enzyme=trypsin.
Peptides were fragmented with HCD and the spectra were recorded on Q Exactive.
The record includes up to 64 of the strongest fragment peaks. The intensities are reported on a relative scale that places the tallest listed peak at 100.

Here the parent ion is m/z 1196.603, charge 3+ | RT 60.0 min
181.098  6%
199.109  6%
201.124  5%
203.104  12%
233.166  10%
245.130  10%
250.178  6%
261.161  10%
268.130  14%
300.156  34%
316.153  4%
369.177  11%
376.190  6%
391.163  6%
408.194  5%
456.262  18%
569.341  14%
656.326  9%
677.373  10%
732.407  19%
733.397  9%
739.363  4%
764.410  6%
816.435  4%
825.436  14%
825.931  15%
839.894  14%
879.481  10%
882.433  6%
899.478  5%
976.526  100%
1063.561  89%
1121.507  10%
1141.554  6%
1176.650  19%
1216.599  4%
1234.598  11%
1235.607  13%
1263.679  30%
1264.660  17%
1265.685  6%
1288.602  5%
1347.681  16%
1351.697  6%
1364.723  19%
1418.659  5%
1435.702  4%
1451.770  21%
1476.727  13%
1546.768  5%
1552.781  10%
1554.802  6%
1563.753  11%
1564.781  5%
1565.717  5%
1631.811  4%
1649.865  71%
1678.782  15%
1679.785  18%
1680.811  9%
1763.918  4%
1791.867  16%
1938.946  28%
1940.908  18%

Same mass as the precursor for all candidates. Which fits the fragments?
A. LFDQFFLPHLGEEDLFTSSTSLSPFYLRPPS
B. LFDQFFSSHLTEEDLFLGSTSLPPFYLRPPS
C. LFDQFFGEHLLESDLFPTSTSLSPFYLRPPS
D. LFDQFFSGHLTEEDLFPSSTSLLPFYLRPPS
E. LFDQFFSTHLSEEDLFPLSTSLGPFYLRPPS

LFDQFFGEHLLESDLFPTSTSLSPFYLRPPS, option C. Counting the matched b and y ions gives 14 for A, 10 for B, 26 for C, 9 for D and 10 for E.

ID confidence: 0.99
Explained peaks:
181.098,int PT-H2O
199.109,int PT
201.124,int SL
203.104,y2
233.166,a2
245.130,int FP
261.161,b2
300.156,y3
316.153,int SDL
376.190,b3
391.163,int FDQ
408.194,int PFY
456.262,y4
569.341,y5
732.407,y6
816.435,y15-H2O 2+
825.436,y15 2+
825.931,y15 2+ M+1
839.894,b14 2+
879.481,y7
976.526,y8
1063.561,y9
1121.507,b9
1176.650,y10
1216.599,b10-H2O
1234.598,b10
1235.607,b10 M+1
1263.679,y11
1347.681,b11
1364.723,y12
1451.770,y13
1476.727,b12
1552.781,y14
1563.753,b13
1649.865,y15
1678.782,b14
1679.785,b14 M+1
1791.867,b15
1938.946,b16